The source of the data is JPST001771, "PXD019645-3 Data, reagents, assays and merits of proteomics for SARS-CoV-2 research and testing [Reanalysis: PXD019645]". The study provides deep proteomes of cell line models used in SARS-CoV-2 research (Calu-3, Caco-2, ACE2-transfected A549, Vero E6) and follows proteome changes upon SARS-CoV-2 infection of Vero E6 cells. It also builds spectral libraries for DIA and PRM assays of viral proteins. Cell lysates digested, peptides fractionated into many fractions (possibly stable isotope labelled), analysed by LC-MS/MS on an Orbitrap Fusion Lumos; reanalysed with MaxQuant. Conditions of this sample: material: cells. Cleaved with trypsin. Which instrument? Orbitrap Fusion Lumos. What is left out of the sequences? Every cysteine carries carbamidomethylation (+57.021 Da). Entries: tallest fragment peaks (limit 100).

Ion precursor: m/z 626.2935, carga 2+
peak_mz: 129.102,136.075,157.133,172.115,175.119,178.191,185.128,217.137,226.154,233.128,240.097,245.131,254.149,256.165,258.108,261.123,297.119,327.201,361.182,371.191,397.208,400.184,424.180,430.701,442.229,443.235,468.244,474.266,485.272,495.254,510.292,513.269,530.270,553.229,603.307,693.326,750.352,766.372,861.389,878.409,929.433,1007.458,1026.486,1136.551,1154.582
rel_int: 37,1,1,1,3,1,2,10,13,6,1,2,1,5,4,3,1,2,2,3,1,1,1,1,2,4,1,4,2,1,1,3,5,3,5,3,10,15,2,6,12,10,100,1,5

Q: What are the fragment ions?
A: 175.119 = y1 +R; 443.235 = y4 +PNG; 530.270 = y5 +S; 693.326 = y6 +Y; 750.352 = y7 +G; 878.409 = y8 +Q; 1007.458 = y9 +E; 245.131 = b2 +ML; 861.389 = y8-NH3; 430.701 = y8-H2O^2+; 217.137 = a2; 136.075 = imm Y

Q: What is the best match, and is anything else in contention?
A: MLEQGYSPNGR
How sure: 0.99

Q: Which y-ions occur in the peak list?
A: y1, y4, y5, y6, y7, y8 and y9.